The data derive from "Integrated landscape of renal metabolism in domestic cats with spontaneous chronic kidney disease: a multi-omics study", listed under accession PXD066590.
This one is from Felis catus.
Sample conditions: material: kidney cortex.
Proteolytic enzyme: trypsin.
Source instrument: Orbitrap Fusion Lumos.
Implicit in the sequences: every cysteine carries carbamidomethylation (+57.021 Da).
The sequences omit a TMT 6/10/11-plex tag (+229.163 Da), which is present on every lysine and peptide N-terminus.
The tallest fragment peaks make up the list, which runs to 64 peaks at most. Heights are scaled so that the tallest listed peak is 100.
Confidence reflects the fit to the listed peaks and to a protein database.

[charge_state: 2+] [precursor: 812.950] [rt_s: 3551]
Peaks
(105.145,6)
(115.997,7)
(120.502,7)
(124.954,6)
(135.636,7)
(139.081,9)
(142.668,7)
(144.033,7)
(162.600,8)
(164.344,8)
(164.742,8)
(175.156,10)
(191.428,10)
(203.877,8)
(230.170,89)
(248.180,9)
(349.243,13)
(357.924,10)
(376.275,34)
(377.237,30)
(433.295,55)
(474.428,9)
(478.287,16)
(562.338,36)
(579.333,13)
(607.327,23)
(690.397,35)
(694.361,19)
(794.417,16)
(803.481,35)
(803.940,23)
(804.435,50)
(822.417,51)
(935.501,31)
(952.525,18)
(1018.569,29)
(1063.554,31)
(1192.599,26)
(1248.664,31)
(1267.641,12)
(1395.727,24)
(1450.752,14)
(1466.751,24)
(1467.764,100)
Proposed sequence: FTESQLQEGK (firm)
Mods: only the fixed ones; Chemical formula: C66[13C]8H119N15[15N]2O23; Bond coverage: 9 of 9; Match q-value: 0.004; Taxon: Felis catus; Precursor neutral mass: 1623.885 Da; Specificity: one end was not made by the enzyme
Peak labels: {"376.275": "y1", "433.295": "y2", "562.338": "y3", "690.397": "y4", "803.481": "y5", "1018.569": "y7", "1248.664": "y9", "377.237": "b1", "478.287": "b2", "607.327": "b3", "694.361": "b4", "822.417": "b5", "935.501": "b6", "1063.554": "b7", "1192.599": "b8", "349.243": "a1", "579.333": "a3", "794.417": "a5", "803.940": "precursor-H2O^2", "804.435": "precursor-NH3^2", "230.170": "cleaved tag"}